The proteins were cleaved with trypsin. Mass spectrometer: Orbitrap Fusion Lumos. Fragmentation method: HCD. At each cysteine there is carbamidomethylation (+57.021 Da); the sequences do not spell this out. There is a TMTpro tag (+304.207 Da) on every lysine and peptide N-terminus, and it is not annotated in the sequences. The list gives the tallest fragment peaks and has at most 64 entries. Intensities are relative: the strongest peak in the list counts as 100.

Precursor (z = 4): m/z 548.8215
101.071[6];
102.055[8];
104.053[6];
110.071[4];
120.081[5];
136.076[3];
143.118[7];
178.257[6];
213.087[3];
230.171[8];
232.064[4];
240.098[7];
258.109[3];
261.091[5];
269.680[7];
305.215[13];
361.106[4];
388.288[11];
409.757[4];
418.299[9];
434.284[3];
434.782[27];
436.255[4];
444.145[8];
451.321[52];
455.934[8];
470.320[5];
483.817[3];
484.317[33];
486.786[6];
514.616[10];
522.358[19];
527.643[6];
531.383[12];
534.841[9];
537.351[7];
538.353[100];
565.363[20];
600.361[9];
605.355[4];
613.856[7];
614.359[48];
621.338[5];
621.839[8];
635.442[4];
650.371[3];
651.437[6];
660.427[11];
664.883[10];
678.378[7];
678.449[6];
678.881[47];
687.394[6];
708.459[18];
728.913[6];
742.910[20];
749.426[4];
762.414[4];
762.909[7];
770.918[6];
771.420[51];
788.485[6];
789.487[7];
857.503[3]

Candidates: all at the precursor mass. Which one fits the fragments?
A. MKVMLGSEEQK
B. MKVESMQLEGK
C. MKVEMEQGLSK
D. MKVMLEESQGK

C, that is, MKVEMEQGLSK. Matching b and y ions: 4 for A, 4 for B, 12 for C and 4 for D.

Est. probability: 0.99
Fragment matches: y1 at 451.321, y2 at 538.353, y2^2+ at 269.680, y3 at 651.437, y4 at 708.459, b1 at 436.255, b2^2+ at 434.782, b3^2+ at 484.317, b5^2+ at 614.359, b6^2+ at 678.881, b7^2+ at 742.910, b8^2+ at 771.420, y5-H2O^2+ at 409.757, b5-H2O^2+ at 605.355, b8-H2O^2+ at 762.414, b8-NH3^2+ at 762.909, EQ-H2O internal at 240.098, EQ internal at 258.109, EM internal at 261.091, imm. Q at 101.071, imm. E at 102.055, imm. M at 104.053, whole tag at 305.215